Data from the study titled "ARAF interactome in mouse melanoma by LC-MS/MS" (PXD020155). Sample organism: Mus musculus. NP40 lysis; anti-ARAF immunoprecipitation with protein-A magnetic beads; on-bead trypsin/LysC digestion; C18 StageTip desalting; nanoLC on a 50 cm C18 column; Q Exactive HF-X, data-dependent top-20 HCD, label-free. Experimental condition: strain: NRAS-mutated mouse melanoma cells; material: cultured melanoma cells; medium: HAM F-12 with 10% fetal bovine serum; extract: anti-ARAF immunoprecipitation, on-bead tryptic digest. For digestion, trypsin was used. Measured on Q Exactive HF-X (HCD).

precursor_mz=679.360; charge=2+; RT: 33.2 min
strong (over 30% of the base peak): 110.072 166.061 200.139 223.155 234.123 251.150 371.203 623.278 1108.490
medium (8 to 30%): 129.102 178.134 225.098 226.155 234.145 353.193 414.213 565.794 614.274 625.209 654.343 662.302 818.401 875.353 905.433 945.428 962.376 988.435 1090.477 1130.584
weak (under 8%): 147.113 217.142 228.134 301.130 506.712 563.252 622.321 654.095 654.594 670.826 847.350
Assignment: NLPKSPNPSFEK - 0.90
Modified residues: none | Theoretical neutral mass: 1356.7038 Da | Matched intensity: 16% | Protein: ATP-dependent RNA helicase DHX29 (Dhx29, Q6PGC1) | Observed mass: 1356.705 Da | Residues whose order the peaks leave open: N1-L2, P3-K4, P6-E11
Annotated peaks: 129.102 is y1-18, 147.113 is y1, 200.139 is a2, 228.134 is b2, 565.794 is y10(2+), 818.401 is y7, 905.433 is y8, 1130.584 is y10